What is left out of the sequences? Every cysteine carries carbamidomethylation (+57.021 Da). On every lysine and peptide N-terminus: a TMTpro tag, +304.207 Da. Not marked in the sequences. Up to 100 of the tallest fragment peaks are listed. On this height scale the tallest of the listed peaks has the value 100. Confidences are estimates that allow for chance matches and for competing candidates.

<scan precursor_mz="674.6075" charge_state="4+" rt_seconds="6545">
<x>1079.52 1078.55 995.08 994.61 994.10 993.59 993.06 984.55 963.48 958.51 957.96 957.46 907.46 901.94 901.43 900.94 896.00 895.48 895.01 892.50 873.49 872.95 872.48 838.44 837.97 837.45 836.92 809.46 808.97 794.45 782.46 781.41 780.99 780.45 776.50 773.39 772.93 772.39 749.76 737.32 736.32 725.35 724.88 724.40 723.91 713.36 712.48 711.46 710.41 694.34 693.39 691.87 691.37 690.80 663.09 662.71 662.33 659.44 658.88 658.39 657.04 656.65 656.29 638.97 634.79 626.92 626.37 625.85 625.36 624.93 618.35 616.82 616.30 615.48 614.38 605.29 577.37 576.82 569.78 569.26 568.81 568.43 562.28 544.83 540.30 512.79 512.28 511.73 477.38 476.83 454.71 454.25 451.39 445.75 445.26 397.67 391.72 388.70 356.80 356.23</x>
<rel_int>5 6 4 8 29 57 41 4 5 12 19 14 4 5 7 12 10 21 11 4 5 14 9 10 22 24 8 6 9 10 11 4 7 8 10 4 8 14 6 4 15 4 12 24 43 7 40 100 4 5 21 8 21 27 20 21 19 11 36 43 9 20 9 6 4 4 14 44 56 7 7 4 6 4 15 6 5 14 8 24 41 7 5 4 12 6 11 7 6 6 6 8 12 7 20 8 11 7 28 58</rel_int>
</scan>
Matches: {"ADAMTLDGGLMYEAGLAPYK": 0.99}
Chemical formula: C108[13C]14H193N23[15N]4O36S2; Calculated mass: 2694.3894 Da; Precursor error: +4.3 ppm; Intensity explained: 41%; Bonds covered: 16 of 19; Precursor neutral mass: 2694.401 Da
Ions assigned: 451.39 -> y1; 614.38 -> y2; 711.46 -> y3; 356.23 -> y3^2+; 782.46 -> y4; 895.48 -> y5; 658.39 -> y9^2+; 723.91 -> y10^2+; 780.45 -> y11^2+; 808.97 -> y12^2+; 895.01 -> y14^2+; 562.28 -> b3; 693.39 -> b4; 794.45 -> b5; 907.46 -> b6; 625.36 -> b10^2+; 690.80 -> b11^2+; 772.39 -> b12^2+; 836.92 -> b13^2+; 872.48 -> b14^2+; 900.94 -> b15^2+; 957.46 -> b16^2+; 993.06 -> b17^2+; 776.50 -> b5-H2O; 615.48 -> y2 13C; 694.34 -> b4 13C; 712.48 -> y3 13C

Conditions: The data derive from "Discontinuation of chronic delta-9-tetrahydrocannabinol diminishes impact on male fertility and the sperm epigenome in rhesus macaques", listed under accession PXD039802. Organism(s): Macaca mulatta. Protease: trypsin. Tandem mass spectra were obtained on Orbitrap Fusion. Fragments were measured at unit resolution, so match them within 0.5 m/z.